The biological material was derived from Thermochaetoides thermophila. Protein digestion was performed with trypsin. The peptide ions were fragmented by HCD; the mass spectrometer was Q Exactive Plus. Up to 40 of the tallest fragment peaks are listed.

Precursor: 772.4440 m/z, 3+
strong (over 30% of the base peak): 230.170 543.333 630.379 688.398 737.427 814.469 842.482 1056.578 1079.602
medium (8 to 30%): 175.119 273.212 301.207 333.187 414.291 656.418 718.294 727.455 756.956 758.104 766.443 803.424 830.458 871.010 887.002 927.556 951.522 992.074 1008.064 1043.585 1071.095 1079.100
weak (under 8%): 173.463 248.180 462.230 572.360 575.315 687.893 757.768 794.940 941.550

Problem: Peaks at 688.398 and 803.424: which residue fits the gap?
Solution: The gap equals 115.026 and corresponds to aspartate (D), which has a residue mass of 115.027.

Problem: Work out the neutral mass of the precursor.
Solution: 2314.310 Da, obtained as 3 × (m/z − 1.00728).

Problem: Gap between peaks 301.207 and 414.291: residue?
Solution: The step is 113.084; leucine or isoleucine (L/I) has residue mass 113.084 and matches it.

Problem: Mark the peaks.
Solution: 175.119 [y(1)]; 230.170 [cleaved tag]; 273.212 [a(1)]; 301.207 [b(1)]; 333.187 [y(3)]; 414.291 [b(2)]; 462.230 [y(4)]; 543.333 [b(3)]; 572.360 [int. DVK[+229.1629]]; 575.315 [y(5)]; 630.379 [y(9)²⁺]; 656.418 [b(4)]; 687.893 [y(10)²⁺]; 688.398 [y(6)]; 727.455 [b(5)]; 737.427 [y(11)²⁺]; 756.956 [b(10)²⁺]; 766.443 [prec-H2O³⁺]; 794.940 [y(12)²⁺]; 803.424 [y(7)]; 814.469 [b(11)²⁺]; 830.458 [y(13)²⁺]; 842.482 [b(6)]; 871.010 [b(12)²⁺]; 887.002 [y(14)²⁺]; 927.556 [b(13)²⁺]; 941.550 [b(7)]; 951.522 [y(15)²⁺]; 992.074 [b(14)²⁺]; 1008.064 [y(16)²⁺]; 1056.578 [b(8)]

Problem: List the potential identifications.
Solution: {"[+229.1629]-ALELADVDVK[+229.1629]DLLETGR": "secure"}

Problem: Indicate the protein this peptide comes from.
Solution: Large ribosomal subunit protein uL4m (CTHT_0028910, G0S7V1, Chaetomium thermophilum), residues 271 to 287.

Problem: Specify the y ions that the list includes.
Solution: y1, y3, y4, y5, y6, y7, y9, y10, y11, y12, y13, y14, y15 and y16.